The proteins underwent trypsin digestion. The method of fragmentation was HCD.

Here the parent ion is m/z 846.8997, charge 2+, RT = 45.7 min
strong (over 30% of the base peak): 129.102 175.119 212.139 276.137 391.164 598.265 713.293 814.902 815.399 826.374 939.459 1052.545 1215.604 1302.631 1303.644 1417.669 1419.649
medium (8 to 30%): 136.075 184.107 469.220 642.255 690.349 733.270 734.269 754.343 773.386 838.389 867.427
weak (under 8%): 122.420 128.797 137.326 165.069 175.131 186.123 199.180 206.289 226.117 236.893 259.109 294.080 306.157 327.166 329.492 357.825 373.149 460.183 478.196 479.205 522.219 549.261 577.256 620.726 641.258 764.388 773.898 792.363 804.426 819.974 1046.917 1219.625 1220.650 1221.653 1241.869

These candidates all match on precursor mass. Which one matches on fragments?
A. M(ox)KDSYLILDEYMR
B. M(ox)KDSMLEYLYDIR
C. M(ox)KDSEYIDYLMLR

(A)
b and y ions with a match: 18 for A, 8 for B and 8 for C.

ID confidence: 99%
Identified fragments: 136.075 Y immonium | 175.119 y1 | 212.139 b2-CH4SO | 259.109 b2-NH3 | 276.137 b2 | 306.157 y2 | 327.166 b3-CH4SO | 373.149 b3-H2O | 391.164 b3 | 460.183 b4-H2O | 469.220 y3 | 478.196 b4 | 598.265 y4 | 641.258 b5 | 690.349 b6-CH4SO | 713.293 y5 | 754.343 b6 | 773.386 y12^2+ | 814.902 precursor-CH4SO^2+ | 815.399 precursor-CH4SO^2+ M+1 | 826.374 y6 | 838.389 precursor-NH3^2+ | 867.427 b7 | 939.459 y7 | 1052.545 y8 | 1215.604 y9 | 1302.631 y10 | 1303.644 y10 M+1 | 1417.669 y11